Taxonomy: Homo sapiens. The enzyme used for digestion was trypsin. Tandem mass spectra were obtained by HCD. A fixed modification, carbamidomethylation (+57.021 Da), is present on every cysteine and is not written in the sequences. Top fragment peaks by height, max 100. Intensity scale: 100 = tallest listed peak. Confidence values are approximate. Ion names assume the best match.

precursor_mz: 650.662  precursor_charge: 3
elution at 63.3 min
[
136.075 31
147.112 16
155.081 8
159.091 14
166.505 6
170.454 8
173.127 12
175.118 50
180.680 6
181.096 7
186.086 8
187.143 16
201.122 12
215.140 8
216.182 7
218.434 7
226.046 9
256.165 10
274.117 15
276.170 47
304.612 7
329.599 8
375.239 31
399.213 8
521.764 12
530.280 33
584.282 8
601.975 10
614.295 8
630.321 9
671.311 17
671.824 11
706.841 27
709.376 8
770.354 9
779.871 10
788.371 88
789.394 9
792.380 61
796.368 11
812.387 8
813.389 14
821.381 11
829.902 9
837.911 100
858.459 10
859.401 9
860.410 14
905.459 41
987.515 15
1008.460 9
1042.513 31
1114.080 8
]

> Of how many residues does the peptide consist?
16 residues.

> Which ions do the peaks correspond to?
y1 +R 175.118
y4 +FAH 530.280
y6 +FD 792.380
y7 +L 905.459
y8 +H 1042.513
y8++ 521.764
y10++ +GQ 614.295
y12++ +AN 706.841
y13++ +Y 788.371
y14++ +V 837.911
b2 +FK 276.170
b3 +V 375.239
y13-NH3++ 779.871
int. AN 186.086
immonium Y 136.075

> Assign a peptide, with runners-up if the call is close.
FKVYANGQHLFDFAHR [0.99]

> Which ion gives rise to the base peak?
m/z: 837.911 | Ion: y14++ | Description: the last 14 residues (VYANGQHLFDFAHR), charge 2+